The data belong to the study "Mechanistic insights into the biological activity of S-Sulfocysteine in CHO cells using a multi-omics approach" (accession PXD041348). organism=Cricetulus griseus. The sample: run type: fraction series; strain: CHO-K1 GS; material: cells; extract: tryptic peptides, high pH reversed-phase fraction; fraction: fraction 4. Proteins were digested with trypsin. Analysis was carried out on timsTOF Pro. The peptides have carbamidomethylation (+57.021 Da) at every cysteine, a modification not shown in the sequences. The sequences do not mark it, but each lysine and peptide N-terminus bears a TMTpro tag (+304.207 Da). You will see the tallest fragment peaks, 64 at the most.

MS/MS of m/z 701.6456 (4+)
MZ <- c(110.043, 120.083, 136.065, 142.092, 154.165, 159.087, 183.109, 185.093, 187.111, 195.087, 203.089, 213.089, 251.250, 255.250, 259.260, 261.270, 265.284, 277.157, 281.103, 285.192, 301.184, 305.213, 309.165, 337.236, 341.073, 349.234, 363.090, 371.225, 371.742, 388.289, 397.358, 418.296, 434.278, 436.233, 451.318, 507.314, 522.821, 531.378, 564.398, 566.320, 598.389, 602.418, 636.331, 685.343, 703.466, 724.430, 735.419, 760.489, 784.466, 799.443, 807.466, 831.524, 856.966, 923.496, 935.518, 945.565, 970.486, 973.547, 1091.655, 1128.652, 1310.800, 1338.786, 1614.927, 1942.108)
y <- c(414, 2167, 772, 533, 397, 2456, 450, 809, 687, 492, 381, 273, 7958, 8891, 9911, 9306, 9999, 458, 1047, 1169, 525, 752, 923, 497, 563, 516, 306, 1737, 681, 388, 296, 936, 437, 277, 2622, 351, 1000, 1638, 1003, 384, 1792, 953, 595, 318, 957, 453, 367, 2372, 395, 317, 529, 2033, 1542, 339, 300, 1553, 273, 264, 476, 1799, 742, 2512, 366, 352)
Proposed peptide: EFKDPLMQDPPLWFK (fairly high)
Monoisotopic mass: 2802.5600 Da | Mass error: -2.4 ppm | Share of listed intensity explained: 16% | Bonds covered: 9 of 14 | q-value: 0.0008
Peak annotations: 451.318: y1, 598.389: y2, 784.466: y3, 1091.655: y6, 507.314: b3 2+, 1128.652: b4, 1338.786: b6, 735.419: b7 2+, 799.443: b8 2+, 856.966: b9 2+, 1310.800: a6, 120.083: immonium F, 305.213: whole tag
Another precursor seems to contribute: ILATGANVILTTGGIDDM(ox)CLK, 4+, precursor 700.89. Ions: 531.378: b2, 602.418: b3, 703.466: b4, 724.430: y3, 760.489: b5, 831.524: b6, 945.565: b7